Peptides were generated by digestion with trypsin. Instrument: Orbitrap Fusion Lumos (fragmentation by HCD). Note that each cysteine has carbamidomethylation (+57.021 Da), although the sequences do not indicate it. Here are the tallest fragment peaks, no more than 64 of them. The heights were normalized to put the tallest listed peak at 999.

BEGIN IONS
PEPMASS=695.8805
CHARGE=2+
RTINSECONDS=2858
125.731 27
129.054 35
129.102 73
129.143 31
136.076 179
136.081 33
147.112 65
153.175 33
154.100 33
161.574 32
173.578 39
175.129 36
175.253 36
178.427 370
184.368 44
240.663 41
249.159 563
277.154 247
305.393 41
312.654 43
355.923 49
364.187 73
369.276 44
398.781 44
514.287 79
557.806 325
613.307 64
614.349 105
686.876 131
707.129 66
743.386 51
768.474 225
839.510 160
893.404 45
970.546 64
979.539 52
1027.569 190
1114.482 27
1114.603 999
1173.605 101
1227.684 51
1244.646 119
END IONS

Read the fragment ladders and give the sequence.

The precursor at m/z 695.8805, charge 2+, has a neutral mass of 1389.746 Da.

y ions, from the C-terminus, starting at water plus a proton (19.018):
y1 147.112: +128.094 = K
y 768.474: +621.362 = an unresolved gap
y 839.510: +71.036 = A
y 970.546: +131.036 = M
y 1027.569: +57.023 = G
y 1114.603: +87.034 = S
y 1227.684: +113.081 = L/I
Step from the final y ion to the whole peptide (MH+): 163.07 = Y

b series, read from the N-terminus, starting from a proton (1.007):
b2 277.154: +276.147 = tentatively L/I + Y, order unknown
b3 364.187: +87.033 = S
b 1173.605: +809.418 = an unresolved gap
b 1244.646: +71.041 = A
From the end of the b ladder to the whole peptide (MH+, less water): 128.10 = K

From b 1173.605, y 768.474 and the neutral mass: 550.32 = an unresolved gap

Combined: YLSGMA<gap 550.32>AK. These steps give only the mass of each gap. Any L could be I.

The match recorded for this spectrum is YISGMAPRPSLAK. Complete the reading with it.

- PRPSL: calculated 550.323, observed 550.32
Total: 1389.744 Da calculated, 1389.746 Da from the precursor.

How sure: 99%
Annotation:
129.102 y1-H2O
136.076 Imm-Y
147.112 y1
249.159 a2
277.154 b2
364.187 b3
514.287 y10²⁺
557.806 y11²⁺
614.349 y12²⁺
686.876 parent-H2O²⁺
768.474 y7
839.510 y8
970.546 y9
1027.569 y10
1114.603 y11
1173.605 b11
1227.684 y12
1244.646 b12